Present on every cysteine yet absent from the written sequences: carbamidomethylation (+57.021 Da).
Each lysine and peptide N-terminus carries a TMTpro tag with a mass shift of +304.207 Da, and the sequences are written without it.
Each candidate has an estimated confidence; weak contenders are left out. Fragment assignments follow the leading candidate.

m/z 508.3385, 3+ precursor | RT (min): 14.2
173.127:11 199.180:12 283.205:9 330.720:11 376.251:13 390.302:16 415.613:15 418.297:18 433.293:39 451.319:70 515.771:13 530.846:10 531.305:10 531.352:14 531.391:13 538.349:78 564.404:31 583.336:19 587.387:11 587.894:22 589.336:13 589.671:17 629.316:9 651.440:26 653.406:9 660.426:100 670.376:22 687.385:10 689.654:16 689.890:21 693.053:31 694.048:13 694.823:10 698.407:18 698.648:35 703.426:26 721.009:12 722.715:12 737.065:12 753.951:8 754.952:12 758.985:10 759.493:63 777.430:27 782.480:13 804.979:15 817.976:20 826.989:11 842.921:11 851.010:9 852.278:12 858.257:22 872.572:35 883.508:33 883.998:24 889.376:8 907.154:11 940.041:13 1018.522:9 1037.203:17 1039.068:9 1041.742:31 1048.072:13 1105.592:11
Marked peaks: 451.319 = y1 +K, 538.349 = y2 +S, 651.440 = y3 +I, 418.297 = b1 +L, 531.391 = b2 +L, 660.426 = b3 +E, 759.493 = b4 +V, 872.572 = b5 +L, 390.302 = a1
Likeliest peptide: LLEVLISK (99%)
Precursor error: -3.6 ppm; Intensity explained: 32%; Backbone bonds with an ion: 7 of 7; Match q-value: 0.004

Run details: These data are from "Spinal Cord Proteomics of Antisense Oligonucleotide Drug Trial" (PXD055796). Sample origin: Homo sapiens. Sample conditions: run type: fraction series; material: spinal cord tissue; extract: high-pH reversed-phase peptide fraction; fraction: 43. Digested with trypsin. Spectra from Orbitrap Astral, fragmentation method HCD.